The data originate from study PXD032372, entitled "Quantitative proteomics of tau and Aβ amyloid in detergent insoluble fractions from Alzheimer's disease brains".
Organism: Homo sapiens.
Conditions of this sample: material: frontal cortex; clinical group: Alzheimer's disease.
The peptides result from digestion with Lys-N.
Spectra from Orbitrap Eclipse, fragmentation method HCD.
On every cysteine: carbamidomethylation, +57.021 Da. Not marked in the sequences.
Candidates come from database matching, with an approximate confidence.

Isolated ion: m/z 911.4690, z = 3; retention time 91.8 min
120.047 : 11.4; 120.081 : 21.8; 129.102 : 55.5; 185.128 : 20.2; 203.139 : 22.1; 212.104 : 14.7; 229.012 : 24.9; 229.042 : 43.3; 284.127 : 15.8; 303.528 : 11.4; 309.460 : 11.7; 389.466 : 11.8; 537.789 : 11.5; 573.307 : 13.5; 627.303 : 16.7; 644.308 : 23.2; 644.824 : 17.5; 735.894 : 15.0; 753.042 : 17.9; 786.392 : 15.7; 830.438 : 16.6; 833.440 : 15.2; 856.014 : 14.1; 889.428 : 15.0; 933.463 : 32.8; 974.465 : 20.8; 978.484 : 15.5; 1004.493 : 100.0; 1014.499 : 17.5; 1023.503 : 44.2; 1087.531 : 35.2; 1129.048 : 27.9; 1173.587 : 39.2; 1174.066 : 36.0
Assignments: y2 +LA 203.139 | b7 786.392 | b8 +F 933.463 | b9 +A 1004.493 | b12 2+ +PAD 644.308 | b19 2+ 1023.503 | b20 2+ +Q 1087.531 | b22 2+ +TA 1173.587 | y2-H2O 185.128 | b19-H2O 2+ 1014.499 | b21-H2O 2+ 1129.048 | immonium F 120.081
Call: KLGNNCVFAPADVTSEKDVQTALALA (probable, 90%)
Precursor mass error: +0.0 ppm
From protein: 3-hydroxyacyl-CoA dehydrogenase type-2 (HSD17B10, Q99714)
Protein's organism: Homo sapiens